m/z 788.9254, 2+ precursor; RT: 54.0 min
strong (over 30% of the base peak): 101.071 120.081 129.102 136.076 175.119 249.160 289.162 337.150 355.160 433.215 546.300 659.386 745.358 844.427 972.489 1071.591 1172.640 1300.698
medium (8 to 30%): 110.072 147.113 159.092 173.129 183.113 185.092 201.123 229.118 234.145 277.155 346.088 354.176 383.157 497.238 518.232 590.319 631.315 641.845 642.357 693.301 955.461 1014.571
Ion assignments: y1 +R 175.119, y2 +N 289.162, y4 +SG 433.215, y5 +L 546.300, y6 +I 659.386, y9 +NIQ 1014.571, y10 +G 1071.591, y11 +T 1172.640, y12 +Q 1300.698, b2 +YI 277.155, y6-NH3 642.357, y12-H2O^2 641.845, a2 249.160, internal-LS-CO 173.129, internal-LS-H2O 183.113, internal-LS 201.123, imm(Q) 101.071, imm(Y) 136.076
Proposed peptide: YIQTGNIQILSGNR
Estimated confidence: confident
Formula: C68H113N21O22; Calculated mass: 1575.8369 Da; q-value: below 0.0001; Protein: DNA topoisomerase 2 (Top2, P15348); Measured neutral mass: 1575.836 Da

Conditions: The sample analysed here came from Drosophila melanogaster. Digestion was done with trypsin. The instrument was Q Exactive, and the fragmentation method was HCD.